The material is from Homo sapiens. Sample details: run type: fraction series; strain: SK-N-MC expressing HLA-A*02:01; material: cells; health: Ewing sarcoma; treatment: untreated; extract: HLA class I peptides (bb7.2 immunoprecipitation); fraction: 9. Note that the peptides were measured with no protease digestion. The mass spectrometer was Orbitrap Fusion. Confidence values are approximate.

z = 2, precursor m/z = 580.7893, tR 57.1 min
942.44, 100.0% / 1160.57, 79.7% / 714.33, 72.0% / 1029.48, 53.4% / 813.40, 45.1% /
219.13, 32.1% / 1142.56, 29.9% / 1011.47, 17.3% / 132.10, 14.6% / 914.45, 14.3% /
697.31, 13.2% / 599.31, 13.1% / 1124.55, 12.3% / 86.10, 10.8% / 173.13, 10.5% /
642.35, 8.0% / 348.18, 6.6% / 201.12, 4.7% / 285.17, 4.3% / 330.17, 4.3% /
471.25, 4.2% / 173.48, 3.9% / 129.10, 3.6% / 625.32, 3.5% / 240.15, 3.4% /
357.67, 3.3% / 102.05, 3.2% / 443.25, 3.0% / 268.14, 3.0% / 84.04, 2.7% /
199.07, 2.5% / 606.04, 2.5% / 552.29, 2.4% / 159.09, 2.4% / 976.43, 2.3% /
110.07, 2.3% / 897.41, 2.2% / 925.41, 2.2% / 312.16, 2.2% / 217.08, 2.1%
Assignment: RQWQDVESL (0.99)
Mods: none; Molecular formula: C50H77N15O17; Calculated monoisotopic mass: 1159.5622 Da; Mass error: +1.6 ppm; Explained intensity: 85%; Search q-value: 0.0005; Precursor neutral mass: 1159.564 Da
Peak annotations:
942.44, 100.0% <b7> / 1160.57, 79.7% <parent> / 714.33, 72.0% <b5> / 1029.48, 53.4% <b8> / 813.40, 45.1% <b6> /
219.13, 32.1% <y2> / 1142.56, 29.9% <unassigned> / 1011.47, 17.3% <b8-H2O> / 132.10, 14.6% <y1> / 914.45, 14.3% <a7> /
697.31, 13.2% <b5-NH3> / 599.31, 13.1% <b4> / 1124.55, 12.3% <unassigned> / 86.10, 10.8% <L/I immonium> / 173.13, 10.5% <unassigned> /
642.35, 8.0% <unassigned> / 348.18, 6.6% <y3> / 201.12, 4.7% <y2-H2O> / 285.17, 4.3% <b2> / 330.17, 4.3% <y3-H2O> /
471.25, 4.2% <b3> / 173.48, 3.9% <unassigned> / 129.10, 3.6% <unassigned> / 625.32, 3.5% <unassigned> / 240.15, 3.4% <unassigned> /
357.67, 3.3% <b5++> / 102.05, 3.2% <E immonium> / 443.25, 3.0% <a3> / 268.14, 3.0% <b2-NH3> / 84.04, 2.7% <E-H2O immonium> /
199.07, 2.5% <int. ES-H2O> / 606.04, 2.5% <unassigned> / 552.29, 2.4% <unassigned> / 159.09, 2.4% <W immonium> / 976.43, 2.3% <unassigned> /
110.07, 2.3% <unassigned> / 897.41, 2.2% <unassigned> / 925.41, 2.2% <b7-NH3> / 312.16, 2.2% <unassigned> / 217.08, 2.1% <int. ES>